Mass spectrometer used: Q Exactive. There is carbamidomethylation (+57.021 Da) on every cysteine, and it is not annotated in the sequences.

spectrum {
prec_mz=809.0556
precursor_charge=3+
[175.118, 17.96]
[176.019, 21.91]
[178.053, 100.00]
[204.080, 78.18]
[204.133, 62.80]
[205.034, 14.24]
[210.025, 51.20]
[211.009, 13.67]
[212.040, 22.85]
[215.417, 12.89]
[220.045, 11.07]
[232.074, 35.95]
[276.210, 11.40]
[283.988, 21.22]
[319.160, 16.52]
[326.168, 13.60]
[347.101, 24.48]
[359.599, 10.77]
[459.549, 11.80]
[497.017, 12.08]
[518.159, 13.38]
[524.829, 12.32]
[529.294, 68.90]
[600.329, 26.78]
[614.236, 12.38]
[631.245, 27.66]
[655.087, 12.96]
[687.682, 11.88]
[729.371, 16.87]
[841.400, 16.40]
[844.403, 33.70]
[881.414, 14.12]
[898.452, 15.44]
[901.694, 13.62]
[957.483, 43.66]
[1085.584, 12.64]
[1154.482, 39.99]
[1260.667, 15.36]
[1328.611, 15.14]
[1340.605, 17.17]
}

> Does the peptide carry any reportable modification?
None.

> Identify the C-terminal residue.
Lysine [K].

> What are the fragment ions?
204.133 y2 +GK | 319.160 y3 +D | 529.294 y5 +PL | 600.329 y6 +A | 729.371 y7 +E | 844.403 y8 +D | 957.483 y9 +I | 1085.584 y10 +K | 841.400 y15++ | 232.074 b2 +CA | 347.101 b3 +D | 518.159 b5 +GN | 631.245 b6 +I | 1154.482 b11 | 204.080 a2 | 326.168 int(PLD)

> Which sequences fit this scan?
#1 CADGNILHTGDWKIDEAPLDGK (confident)

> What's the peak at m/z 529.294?
Ion y5 is the peak at m/z 529.294: the last 5 residues (PLDGK), charge 1+.